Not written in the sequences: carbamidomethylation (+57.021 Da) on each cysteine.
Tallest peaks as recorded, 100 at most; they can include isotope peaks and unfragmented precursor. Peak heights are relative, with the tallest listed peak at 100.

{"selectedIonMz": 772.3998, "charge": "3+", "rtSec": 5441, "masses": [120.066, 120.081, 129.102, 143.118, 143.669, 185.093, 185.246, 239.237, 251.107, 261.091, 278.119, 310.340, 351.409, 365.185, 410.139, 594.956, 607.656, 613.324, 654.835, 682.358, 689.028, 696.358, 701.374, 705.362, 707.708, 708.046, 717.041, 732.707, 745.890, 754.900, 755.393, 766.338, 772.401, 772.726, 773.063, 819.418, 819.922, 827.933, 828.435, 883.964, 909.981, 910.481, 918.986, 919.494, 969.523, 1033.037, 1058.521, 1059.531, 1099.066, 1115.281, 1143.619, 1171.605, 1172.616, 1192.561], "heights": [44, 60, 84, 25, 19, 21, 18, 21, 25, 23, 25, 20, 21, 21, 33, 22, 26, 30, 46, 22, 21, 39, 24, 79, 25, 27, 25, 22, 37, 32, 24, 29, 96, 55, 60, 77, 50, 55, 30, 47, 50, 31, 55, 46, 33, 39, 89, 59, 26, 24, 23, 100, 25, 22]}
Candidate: SSRAQQALSELHTVEKAVEMT (prob. 0.90)
Mods: none
Monoisotopic mass: 2314.1587 Da
Mass error: +8.1 ppm
Matched intensity: 48%
Stretches of unproven order: S1-A7, L8-E10, K16-A17, V18-E19
Peaks accounted for: 120.066 [y1]; 251.107 [y2]; 261.091 [internal EM]; 365.185 [b7^2]; 654.835 [b12^2]; 696.358 [b13-H2O^2]; 705.362 [b13^2]; 745.890 [b14-H2O^2]; 754.900 [b14^2]; 819.418 [b15^2]; 819.922 [b15^2 M+1]; 909.981 [b17-H2O^2]; 910.481 [b17-H2O^2 M+1]; 918.986 [b17^2]; 919.494 [b17^2 M+1]; 1033.037 [b19^2]; 1058.521 [b10]; 1059.531 [b10 M+1]; 1143.619 [a11]; 1171.605 [b11]; 1172.616 [b11 M+1]

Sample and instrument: The digesting enzyme was Asp-N. The measurements used Orbitrap Exploris 480 as the mass spectrometer and HCD for fragmentation.